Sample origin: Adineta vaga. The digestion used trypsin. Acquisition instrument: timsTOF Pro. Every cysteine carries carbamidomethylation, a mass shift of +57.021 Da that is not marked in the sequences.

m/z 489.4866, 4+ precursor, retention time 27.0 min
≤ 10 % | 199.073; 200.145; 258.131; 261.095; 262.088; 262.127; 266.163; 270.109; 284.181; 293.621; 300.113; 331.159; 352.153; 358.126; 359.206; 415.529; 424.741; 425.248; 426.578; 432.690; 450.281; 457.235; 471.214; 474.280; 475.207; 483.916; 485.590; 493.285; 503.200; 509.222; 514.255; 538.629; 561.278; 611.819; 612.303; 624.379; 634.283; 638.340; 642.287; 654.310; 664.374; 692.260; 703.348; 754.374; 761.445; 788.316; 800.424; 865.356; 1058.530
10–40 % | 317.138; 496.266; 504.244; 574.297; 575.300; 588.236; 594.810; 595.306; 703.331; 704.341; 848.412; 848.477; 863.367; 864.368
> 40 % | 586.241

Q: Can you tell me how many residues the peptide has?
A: Residues: 17.

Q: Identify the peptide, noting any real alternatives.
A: {"CRPGDYGSDVSHLNLHK": 0.99}

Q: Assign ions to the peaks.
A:
| m/z | ion |
|---|---|
| 586.241 | b5 |
| 575.300 | y10 2+ |
| 848.477 | y7 |
| 317.138 | b2 |
| 595.306 | y11-NH3 2+ |
| 594.810 | y11-H2O 2+ |
| 300.113 | b2-NH3 |
| 624.379 | y5 |
| 761.445 | y6 |
| 424.741 | y7 2+ |
| 493.285 | y4-H2O |
| 266.163 | y2-H2O |
| 474.280 | y8 2+ |
| 270.109 | PGD internal |
| 293.621 | b5 2+ |
| 471.214 | b4 |
| 457.235 | y12 3+ |
| 788.316 | b7-H2O |